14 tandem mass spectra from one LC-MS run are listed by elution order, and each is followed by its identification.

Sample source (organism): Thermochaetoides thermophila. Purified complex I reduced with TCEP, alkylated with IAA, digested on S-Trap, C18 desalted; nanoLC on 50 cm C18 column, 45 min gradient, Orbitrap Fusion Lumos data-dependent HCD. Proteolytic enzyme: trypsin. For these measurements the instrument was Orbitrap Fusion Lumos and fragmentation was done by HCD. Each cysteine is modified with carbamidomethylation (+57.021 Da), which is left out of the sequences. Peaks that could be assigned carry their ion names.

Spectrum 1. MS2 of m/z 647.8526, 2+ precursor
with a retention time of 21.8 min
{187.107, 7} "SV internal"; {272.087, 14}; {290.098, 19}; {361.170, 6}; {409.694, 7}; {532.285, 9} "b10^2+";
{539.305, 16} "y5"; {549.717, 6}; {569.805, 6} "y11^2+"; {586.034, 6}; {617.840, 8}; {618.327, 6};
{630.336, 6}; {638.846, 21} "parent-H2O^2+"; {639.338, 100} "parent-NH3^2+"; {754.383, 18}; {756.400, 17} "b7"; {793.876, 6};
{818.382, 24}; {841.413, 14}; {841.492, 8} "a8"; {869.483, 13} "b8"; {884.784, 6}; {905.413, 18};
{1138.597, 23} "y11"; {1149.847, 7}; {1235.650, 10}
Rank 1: RAVNSVELHGGR - 0.90
Backbone bonds with an ion: 4 of 11
Protein: Mitochondrial Rho GTPase (CTHT_0043990, G0S8Z5)

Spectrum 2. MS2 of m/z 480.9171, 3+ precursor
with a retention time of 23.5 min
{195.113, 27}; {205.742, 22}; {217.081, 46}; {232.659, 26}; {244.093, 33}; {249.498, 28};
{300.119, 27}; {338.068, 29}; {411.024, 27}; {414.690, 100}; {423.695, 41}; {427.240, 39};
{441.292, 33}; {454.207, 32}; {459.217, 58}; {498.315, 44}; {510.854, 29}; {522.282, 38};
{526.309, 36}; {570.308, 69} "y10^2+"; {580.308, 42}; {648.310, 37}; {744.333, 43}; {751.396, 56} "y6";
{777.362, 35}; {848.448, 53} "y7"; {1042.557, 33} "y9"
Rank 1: VSDPPPPPSEYKK - 0.90
Backbone bonds with an ion: 4 of 12
Protein: Transmembrane protein UsgS (CTHT_0048890, G0SB49)
Likely interfering peptide: RGVNVHENEVMR [z=3] - b4 427.240, b5 526.309, y5 648.310, y6 777.362

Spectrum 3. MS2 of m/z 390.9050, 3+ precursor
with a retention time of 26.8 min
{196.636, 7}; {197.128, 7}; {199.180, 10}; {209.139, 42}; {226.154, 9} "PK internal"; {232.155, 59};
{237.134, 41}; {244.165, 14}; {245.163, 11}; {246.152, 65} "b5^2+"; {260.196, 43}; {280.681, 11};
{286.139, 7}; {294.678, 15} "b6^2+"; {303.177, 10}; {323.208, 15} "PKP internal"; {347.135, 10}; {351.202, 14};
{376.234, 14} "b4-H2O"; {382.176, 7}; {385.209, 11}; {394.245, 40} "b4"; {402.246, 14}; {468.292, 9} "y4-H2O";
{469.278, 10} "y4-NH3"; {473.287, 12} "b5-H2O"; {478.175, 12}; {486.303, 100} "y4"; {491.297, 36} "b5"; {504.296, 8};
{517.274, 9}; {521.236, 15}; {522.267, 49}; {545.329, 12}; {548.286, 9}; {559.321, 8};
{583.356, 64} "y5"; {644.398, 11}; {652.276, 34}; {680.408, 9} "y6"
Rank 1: APKPPPPPTIR - 0.90
Backbone bonds with an ion: 4 of 10
Protein: Uncharacterized protein (CTHT_0032730, G0S596)

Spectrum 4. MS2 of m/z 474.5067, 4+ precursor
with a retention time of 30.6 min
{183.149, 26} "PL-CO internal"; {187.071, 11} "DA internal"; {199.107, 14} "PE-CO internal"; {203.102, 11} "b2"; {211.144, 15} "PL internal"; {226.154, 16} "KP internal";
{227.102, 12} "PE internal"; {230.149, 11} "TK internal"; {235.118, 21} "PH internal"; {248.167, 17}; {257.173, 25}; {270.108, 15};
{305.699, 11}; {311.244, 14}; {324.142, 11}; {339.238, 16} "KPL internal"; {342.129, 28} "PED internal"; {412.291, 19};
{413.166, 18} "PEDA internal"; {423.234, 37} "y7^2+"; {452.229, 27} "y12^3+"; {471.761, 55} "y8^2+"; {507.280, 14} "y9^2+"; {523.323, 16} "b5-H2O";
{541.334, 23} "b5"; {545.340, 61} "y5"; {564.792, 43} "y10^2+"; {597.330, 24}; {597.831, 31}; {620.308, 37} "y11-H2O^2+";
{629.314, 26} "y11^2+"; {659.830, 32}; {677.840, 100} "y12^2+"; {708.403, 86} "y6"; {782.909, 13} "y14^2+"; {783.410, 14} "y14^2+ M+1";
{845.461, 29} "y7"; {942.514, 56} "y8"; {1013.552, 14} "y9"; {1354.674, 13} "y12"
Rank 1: TTKPLPEDAPHYASIVR - 0.99
Backbone bonds with an ion: 10 of 16
Protein: Translocon-associated protein subunit alpha (CTHT_0065860, G0SGC8)

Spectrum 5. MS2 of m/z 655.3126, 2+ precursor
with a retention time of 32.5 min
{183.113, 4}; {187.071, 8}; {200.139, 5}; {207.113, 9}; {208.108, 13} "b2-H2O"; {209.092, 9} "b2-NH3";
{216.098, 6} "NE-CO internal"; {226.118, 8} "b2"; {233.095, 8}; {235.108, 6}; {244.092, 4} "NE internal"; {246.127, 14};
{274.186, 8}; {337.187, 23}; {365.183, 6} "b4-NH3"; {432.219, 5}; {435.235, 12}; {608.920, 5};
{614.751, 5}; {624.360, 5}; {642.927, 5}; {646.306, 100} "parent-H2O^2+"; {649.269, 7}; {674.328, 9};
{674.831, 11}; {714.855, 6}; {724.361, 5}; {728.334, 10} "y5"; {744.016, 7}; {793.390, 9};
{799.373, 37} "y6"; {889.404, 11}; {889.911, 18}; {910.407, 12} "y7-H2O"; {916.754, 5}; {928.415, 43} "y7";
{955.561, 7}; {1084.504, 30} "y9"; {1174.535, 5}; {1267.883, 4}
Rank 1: QPGVEANEYFR - 0.90
Backbone bonds with an ion: 4 of 10
Protein: LCCL domain-containing protein (CTHT_0066660, G0SGK5)

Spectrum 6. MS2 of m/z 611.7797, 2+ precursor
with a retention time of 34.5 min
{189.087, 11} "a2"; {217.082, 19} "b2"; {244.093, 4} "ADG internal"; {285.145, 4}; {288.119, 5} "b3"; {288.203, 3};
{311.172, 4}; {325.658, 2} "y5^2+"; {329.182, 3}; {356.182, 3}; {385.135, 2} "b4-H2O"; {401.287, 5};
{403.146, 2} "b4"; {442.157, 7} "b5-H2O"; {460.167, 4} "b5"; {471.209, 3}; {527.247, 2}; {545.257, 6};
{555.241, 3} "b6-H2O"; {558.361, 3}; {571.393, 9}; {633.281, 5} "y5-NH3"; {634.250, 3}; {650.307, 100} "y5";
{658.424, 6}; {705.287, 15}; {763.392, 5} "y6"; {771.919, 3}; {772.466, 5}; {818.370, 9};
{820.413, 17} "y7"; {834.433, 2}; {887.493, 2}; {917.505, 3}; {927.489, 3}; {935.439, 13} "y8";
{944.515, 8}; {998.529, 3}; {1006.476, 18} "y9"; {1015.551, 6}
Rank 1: SEADGIPFCAR - 0.99
Backbone bonds with an ion: 5 of 10
Protein: D-arabinono-1,4-lactone oxidase (CTHT_0014270, G0S1N8)
Likely interfering peptide: KSCEEAIAGDNSGLLLR [z=3] - y2 288.203, y3 401.287, y5 571.393, b5 634.250, y6 658.424, b6 705.287, y7 772.466, b7 818.370, y8 887.493, y9 944.515, y10 1015.551

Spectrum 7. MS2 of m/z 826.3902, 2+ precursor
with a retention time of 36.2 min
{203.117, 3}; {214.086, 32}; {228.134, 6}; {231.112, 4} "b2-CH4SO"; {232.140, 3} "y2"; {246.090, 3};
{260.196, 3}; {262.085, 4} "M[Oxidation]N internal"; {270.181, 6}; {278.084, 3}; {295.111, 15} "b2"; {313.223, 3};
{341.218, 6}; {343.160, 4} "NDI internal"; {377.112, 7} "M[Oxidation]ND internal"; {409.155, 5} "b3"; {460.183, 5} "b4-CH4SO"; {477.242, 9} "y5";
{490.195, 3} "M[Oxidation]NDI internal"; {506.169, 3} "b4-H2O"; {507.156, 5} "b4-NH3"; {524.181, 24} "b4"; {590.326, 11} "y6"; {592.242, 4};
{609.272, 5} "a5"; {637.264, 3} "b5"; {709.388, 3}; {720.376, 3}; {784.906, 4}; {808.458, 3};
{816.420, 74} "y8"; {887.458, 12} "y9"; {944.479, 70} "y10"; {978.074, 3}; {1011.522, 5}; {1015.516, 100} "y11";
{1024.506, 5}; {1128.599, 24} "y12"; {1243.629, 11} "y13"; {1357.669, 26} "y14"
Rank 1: FM[Oxidation]NDIAGAPELGSTGR - 0.99
Backbone bonds with an ion: 10 of 15
Protein: NADH-ubiquinone oxidoreductase 78 kDa subunit, mitochondrial (CTHT_0005960, G0RYA1)

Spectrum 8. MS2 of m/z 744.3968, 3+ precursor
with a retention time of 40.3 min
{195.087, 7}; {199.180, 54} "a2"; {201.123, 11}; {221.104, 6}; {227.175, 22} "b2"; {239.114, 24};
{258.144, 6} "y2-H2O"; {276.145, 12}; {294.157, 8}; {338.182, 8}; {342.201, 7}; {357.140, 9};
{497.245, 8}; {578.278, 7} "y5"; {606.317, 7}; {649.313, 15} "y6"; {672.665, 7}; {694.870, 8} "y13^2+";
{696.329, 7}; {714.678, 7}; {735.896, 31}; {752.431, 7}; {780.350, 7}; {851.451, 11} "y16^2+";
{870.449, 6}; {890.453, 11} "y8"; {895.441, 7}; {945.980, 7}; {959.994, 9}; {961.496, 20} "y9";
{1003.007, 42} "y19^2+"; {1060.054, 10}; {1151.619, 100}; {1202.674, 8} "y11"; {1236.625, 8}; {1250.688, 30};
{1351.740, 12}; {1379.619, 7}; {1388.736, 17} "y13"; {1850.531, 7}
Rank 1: LLSSEAEIADLKAQIASSQEK - 0.90
Backbone bonds with an ion: 8 of 20
Protein: Uncharacterized protein (CTHT_0043130, G0SAQ6)

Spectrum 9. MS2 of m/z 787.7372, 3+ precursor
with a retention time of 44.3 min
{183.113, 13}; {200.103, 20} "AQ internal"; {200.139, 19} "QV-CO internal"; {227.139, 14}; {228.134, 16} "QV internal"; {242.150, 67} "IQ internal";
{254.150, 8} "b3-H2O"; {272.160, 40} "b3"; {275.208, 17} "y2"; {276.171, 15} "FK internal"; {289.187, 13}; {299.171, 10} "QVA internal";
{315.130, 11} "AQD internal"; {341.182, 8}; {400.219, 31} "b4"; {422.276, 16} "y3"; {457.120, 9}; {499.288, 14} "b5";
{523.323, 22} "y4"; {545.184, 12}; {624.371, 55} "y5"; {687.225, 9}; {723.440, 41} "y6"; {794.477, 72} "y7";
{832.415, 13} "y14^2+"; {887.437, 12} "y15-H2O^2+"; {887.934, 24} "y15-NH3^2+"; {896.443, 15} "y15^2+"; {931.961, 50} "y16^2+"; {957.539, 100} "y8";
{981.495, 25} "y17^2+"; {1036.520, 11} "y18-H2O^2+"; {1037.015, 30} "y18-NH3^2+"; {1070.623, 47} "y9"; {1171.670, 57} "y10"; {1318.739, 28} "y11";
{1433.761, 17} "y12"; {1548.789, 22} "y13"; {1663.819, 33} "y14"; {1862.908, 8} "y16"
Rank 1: SAIQVAQDDDFTLYAVTTFKK - 0.99
Backbone bonds with an ion: 17 of 20
Protein: V-type proton ATPase subunit C (CTHT_0059350, G0SEQ7)

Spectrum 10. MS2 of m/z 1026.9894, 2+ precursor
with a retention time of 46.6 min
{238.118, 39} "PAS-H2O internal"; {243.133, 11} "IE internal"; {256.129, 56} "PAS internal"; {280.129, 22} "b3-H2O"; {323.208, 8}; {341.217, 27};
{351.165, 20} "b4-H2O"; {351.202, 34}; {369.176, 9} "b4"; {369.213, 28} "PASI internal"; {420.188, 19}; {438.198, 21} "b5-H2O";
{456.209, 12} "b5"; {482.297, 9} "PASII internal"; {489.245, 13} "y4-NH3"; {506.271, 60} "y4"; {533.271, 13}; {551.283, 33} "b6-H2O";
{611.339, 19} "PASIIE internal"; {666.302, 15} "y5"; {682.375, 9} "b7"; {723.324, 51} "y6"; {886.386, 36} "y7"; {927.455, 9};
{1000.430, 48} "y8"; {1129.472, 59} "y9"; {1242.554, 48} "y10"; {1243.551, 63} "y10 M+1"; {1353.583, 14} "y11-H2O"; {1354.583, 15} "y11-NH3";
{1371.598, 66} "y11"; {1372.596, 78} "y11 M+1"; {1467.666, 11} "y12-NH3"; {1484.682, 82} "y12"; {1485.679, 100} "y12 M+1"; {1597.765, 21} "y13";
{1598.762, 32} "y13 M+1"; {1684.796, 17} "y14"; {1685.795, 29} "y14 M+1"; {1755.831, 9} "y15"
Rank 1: EAPASIIELENYGCPFSR - 0.99
Backbone bonds with an ion: 12 of 17
Protein: Succinate dehydrogenase [ubiquinone] flavoprotein subunit, mitochondrial (CTHT_0057970, G0SCP6)

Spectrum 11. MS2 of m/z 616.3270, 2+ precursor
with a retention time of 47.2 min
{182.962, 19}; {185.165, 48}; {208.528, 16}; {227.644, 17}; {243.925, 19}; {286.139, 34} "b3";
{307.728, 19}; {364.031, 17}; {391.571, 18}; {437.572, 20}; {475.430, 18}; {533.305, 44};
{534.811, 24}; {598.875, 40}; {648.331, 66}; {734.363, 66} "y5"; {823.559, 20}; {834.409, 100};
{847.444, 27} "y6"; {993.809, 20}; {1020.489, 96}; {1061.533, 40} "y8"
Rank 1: AVDVLWEPFR - 0.90
Backbone bonds with an ion: 4 of 9
Protein: Pentatricopeptide repeat-containing protein (CTHT_0071570, G0SFP2)
Likely interfering peptide: VLWWDTGLSR [z=2] - y5 533.305, y6 648.331, y7 834.409, y8 1020.489

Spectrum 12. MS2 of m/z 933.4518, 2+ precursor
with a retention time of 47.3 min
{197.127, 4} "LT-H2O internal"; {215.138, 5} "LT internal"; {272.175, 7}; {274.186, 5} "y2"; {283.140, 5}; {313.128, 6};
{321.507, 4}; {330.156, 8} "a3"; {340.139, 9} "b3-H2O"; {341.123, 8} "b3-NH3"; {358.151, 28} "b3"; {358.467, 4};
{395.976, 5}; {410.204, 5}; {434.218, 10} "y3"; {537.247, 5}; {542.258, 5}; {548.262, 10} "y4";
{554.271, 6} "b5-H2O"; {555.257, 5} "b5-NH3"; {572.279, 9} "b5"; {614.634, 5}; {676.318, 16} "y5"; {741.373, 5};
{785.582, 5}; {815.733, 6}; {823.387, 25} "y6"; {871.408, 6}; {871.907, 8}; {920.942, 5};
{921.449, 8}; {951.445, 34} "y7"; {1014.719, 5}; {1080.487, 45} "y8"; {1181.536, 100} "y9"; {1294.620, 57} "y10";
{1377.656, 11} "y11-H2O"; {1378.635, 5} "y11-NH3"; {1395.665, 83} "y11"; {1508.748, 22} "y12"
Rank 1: GNWLTLTEQFQNCVR - 0.99
Backbone bonds with an ion: 11 of 14
Protein: Mitochondrial inner membrane protease ATP23 (CTHT_0022430, G0S437)

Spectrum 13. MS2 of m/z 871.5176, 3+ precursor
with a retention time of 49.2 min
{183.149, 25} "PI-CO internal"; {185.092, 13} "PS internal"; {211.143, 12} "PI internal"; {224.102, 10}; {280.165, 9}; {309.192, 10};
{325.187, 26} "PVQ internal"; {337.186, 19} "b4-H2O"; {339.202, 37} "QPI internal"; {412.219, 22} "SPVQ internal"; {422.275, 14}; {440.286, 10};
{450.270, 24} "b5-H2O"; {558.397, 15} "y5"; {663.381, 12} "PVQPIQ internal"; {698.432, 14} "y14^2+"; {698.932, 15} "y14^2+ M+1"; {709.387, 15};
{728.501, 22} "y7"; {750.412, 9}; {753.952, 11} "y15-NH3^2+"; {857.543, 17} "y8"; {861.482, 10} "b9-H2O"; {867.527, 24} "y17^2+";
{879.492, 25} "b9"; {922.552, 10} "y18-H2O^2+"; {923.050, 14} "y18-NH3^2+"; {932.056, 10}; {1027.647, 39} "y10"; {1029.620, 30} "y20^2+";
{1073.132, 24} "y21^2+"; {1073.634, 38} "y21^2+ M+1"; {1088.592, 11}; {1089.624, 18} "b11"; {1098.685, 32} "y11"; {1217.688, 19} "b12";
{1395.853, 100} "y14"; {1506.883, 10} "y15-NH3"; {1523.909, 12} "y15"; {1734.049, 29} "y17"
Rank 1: LGPSISPVQPIQPSLAGLEGIGILKK - 0.90
Backbone bonds with an ion: 10 of 25
Protein: ABC1 atypical kinase-like domain-containing protein (CTHT_0067700, G0SGV4)

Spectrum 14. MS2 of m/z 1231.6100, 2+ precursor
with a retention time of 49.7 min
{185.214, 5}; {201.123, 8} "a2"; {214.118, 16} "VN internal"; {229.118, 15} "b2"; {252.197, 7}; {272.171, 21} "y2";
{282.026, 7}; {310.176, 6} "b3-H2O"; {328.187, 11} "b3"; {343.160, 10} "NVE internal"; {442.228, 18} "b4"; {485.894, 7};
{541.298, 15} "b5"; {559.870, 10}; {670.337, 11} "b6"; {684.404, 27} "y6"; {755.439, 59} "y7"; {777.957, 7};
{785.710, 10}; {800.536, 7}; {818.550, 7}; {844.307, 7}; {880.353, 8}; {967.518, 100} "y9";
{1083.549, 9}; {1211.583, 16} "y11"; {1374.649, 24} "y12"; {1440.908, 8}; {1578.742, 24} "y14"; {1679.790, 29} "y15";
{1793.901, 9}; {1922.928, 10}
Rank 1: DLVNVEITGFYEDPDAPTTLPR - 0.99
Backbone bonds with an ion: 13 of 21
Protein: DUF676 domain-containing protein (CTHT_0042740, G0SAL8)